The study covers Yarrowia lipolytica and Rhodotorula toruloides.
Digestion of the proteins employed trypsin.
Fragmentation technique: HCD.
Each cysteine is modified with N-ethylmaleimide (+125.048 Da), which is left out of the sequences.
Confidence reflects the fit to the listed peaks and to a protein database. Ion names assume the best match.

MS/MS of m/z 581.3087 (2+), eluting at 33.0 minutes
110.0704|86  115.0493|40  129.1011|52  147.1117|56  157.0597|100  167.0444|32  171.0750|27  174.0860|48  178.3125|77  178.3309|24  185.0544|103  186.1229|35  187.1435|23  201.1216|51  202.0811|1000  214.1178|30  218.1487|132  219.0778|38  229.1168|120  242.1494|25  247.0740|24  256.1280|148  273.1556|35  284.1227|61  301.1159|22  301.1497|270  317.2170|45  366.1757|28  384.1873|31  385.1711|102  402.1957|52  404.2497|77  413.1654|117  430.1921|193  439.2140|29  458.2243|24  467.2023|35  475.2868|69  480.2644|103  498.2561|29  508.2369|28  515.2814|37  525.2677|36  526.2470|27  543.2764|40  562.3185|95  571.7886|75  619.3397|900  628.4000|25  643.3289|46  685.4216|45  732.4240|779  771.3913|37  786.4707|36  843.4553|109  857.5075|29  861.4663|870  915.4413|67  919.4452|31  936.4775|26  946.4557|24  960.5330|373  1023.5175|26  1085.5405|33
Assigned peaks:
  202.08 b2
  619.34 y7
  861.47 y9
  732.42 y8
  960.53 y10
  301.15 b3
  430.19 b4
  218.15 y2
  229.12 internal VE
  413.17 b4-NH3
  843.46 y9-H2O
  185.05 b2-NH3
  562.32 y6
  404.25 y4
  475.29 y5
  284.12 b3-NH3
  147.11 y1
  129.10 y1-H2O
  402.20 a4
  201.12 y2-NH3
  174.09 a2
  317.22 y3
  543.28 b5
  515.28 a5
  525.27 b5-H2O
  186.12 internal NV-CO
  273.16 a3
  214.12 internal NV
  526.25 b5-NH3
Candidates:
  SNVELGSASVAK: 99%
Formula: C48H84N14O19; Intensity explained: 79%; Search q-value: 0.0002; Measured neutral mass: 1160.603 Da; Residues whose order the peaks leave open: S1-N2